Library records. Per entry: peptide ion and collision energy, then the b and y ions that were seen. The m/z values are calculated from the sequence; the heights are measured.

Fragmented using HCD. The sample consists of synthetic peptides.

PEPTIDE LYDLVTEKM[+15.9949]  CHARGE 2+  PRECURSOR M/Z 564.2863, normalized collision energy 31
166.053 10 y1
277.155 30 b2
294.148 55 y2
392.182 100 b3
423.191 17 y3
524.238 76 y4
623.307 46 y5
736.391 24 y6
851.418 73 y7
1014.481 23 y8

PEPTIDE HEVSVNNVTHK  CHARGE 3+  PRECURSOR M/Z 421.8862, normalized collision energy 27
147.113 8 y1
227.108 3 b4++
242.648 3 y4++
267.109 33 b2
276.642 2 b5++
284.172 16 y2
299.669 8 y5++
333.664 2 b6++
356.690 23 y6++
366.177 24 b3
385.219 64 y3
390.685 10 b7++
449.741 2 y8++
453.209 100 b4
484.288 31 y4
499.275 3 y9++
552.278 47 b5
559.273 2 b10++
598.331 39 y5
666.321 30 b6
712.374 47 y6
780.363 27 b7
898.474 3 y8
980.480 3 b9

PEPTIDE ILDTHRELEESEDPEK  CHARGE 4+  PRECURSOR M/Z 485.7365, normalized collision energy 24
147.113 9 y1
187.108 16 y3++
227.175 9 b2
244.621 7 y4++
276.155 6 y2
342.202 4 b3
352.659 6 y6++
369.865 9 b9+++
373.208 100 y3
412.879 21 b10+++
433.230 4 b7++
441.889 11 b11+++
484.904 6 b12+++
488.235 55 y4
489.772 7 b8++
523.246 12 b13+++
533.581 11 y13+++
554.293 36 b9++
571.924 27 y14+++
580.309 1 b5
609.618 72 y15+++
617.278 26 y5
618.815 80 b10++
662.331 51 b11++
704.310 17 y6
726.852 22 b12++
749.344 1 y12++
784.365 15 b13++
799.868 1 y13++
833.352 4 y7
857.382 1 y14++
978.537 1 b8

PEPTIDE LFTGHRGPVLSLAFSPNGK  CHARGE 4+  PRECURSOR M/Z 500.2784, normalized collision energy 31
147.113 12 y1
204.134 12 y2
208.119 14 y4++
251.635 3 y5++
261.160 15 b2
318.177 12 y3
325.169 2 y6++
415.230 100 y4
417.229 2 y8++
483.269 36 b9++
502.262 73 y5
527.295 6 y15+++
539.811 37 b10++
556.288 2 b5
583.327 83 b11++
639.870 35 b12++
649.330 58 y6
675.388 42 b13++
712.389 6 b6
720.367 23 y7
769.410 2 b7
965.532 2 b9
1165.648 3 b11

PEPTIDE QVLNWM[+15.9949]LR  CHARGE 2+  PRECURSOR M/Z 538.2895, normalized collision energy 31
175.119 16 y1
228.134 37 b2
288.203 15 y2
311.163 1 y4++
341.218 4 b3
368.184 4 y5++
424.726 4 y6++
435.238 24 y3
621.318 48 y4
735.361 72 y5
848.445 100 y6
947.513 7 y7

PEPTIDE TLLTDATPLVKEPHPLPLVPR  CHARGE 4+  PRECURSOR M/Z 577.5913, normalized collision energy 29
175.119 2 y1
215.139 88 b2
272.172 4 y2
291.192 13 y5++
328.223 8 b3
371.240 1 y3
396.261 8 y7++
429.271 2 b4
464.790 3 y8++
513.316 30 y9++
531.328 23 y14+++
565.010 5 y15+++
577.838 10 y10++
581.377 53 y5
588.689 6 y16+++
627.031 17 y17+++
641.885 10 y11++
646.375 2 b18+++
660.714 52 y18+++
691.419 12 y12++
698.409 83 y19+++
716.383 1 b7
736.103 3 y20+++
747.961 6 y13++
758.922 3 b14++
791.514 40 y7
796.488 100 y14++
847.012 14 y15++
882.530 6 y16++
940.044 13 y17++
990.568 5 y18++
1025.625 10 y9
1154.668 3 y10

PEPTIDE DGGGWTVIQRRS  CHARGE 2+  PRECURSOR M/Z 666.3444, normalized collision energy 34
173.056 2 b2
230.077 3 b3
262.151 4 y2
287.099 5 b4
379.735 2 y6++
430.259 2 y7++
473.178 3 b5
523.299 2 y8++
546.311 1 y4
551.809 1 y9++
574.226 3 b6
580.320 2 y10++
608.831 100 y11++
613.823 8 b11++
673.294 1 b7
859.511 2 y7
1070.538 1 b10

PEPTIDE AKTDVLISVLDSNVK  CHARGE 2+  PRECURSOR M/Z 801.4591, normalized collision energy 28
147.113 8 y1
200.139 42 b2
246.181 4 y2
301.187 8 b3
416.214 21 b4
447.256 25 y4
515.282 33 b5
562.283 17 y5
628.366 38 b6
675.367 25 y6
741.451 46 b7
765.940 12 y14++
774.436 21 y7
828.483 8 b8
861.468 100 y8
927.551 8 b9
974.552 79 y9
1040.635 4 b10
1087.636 83 y10
1155.662 12 b11
1186.704 21 y11
1301.731 21 y12
1402.779 58 y13

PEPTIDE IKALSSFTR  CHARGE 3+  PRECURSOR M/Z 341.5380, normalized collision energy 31
175.119 44 y1
212.121 5 y3++
242.186 8 b2
276.167 100 y2
313.223 14 b3
423.235 81 y3
426.307 2 b4
455.261 5 y8++
510.267 50 y4
513.340 3 b5
597.299 21 y5
600.372 2 b6
710.383 12 y6
781.420 13 y7

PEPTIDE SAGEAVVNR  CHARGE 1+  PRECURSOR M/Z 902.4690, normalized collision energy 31
175.119 73 y1
345.140 20 b4
416.178 55 b5
515.246 64 b6
558.336 100 y5
614.314 10 b7

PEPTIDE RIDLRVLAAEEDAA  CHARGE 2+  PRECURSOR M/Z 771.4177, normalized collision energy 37
161.092 11 y2
270.192 4 b2
385.219 79 b3
433.782 12 b7++
469.301 7 b8++
504.819 5 b9++
569.341 18 b10++
633.862 22 b11++
654.405 3 b5
691.375 100 b12++
726.894 7 b13++
1157.616 39 y11

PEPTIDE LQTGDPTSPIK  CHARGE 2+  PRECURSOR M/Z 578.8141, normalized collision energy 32
147.113 13 y1
242.150 84 b2
260.197 3 y2
321.695 10 y6++
343.198 9 b3
357.250 42 y3
444.282 14 y4
515.246 2 b5
522.272 2 y10++
545.329 4 y5
642.382 91 y6
757.409 6 y7
814.430 24 y8
915.478 100 y9
1043.537 2 y10

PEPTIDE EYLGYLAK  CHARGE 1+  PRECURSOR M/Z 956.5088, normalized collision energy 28
147.113 17 y1
218.150 36 y2
293.113 25 b2
331.234 100 y3
406.197 21 b3
463.219 53 b4
494.297 44 y4
551.319 91 y5
626.282 73 b5
664.403 62 y6
739.366 45 b6
810.403 25 b7
827.466 19 y7

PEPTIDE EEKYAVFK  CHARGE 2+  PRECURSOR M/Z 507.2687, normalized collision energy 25
147.113 83 y1
259.092 19 b2
294.181 100 y2
378.226 49 y6++
387.187 3 b3
393.250 24 y3
442.747 44 y7++
464.287 54 y4
550.251 5 b4
621.288 6 b5
627.350 95 y5
720.356 15 b6
755.445 62 y6
867.425 17 b7
884.488 4 y7